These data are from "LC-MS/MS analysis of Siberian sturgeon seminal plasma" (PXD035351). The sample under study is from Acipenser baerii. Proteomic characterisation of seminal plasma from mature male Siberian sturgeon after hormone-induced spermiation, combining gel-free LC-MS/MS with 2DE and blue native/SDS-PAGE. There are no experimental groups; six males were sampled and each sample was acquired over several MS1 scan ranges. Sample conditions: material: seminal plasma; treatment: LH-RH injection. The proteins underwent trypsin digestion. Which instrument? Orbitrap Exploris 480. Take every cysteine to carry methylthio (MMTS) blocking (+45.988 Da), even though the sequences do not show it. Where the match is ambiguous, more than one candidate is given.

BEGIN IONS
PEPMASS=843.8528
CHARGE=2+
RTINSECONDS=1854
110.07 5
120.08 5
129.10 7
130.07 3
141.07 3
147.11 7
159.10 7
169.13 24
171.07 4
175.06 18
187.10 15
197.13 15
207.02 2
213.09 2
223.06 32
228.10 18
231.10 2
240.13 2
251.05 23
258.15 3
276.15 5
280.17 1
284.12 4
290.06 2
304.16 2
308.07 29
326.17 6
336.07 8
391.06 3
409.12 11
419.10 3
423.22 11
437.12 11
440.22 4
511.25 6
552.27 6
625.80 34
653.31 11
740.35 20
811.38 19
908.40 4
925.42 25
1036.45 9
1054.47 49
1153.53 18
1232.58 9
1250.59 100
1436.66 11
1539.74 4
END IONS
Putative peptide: TCGEPVENASTEFEK (99%)
Mass error: -0.1 ppm; Intensity explained: 86%; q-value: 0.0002; Residues the ladder does not order: T1-C2
Ion assignments: 147.11 y1; 276.15 y2; 423.22 y3; 552.27 y4; 653.31 y5; 740.35 y6; 811.38 y7; 925.42 y8; 1054.47 y9; 1153.53 y10; 1250.59 y11; 625.80 y11(2+); 1436.66 y13; 251.05 b2; 308.07 b3; 437.12 b4; 129.10 y1-18; 258.15 y2-18; 908.40 y8-17; 1036.45 y9-18; 1232.58 y11-18; 290.06 b3-18; 419.10 b4-18; 223.06 a2; 409.12 a4; 169.13 internal-PV-28; 197.13 internal-PV; 207.02 internal-CG; 213.09 internal-TE-18; 231.10 internal-TE; 284.12 internal-GEP; 326.17 internal-EPV; 336.07 internal-CGE; 440.22 internal-PVEN; 511.25 internal-PVENA; 120.08 imm(F)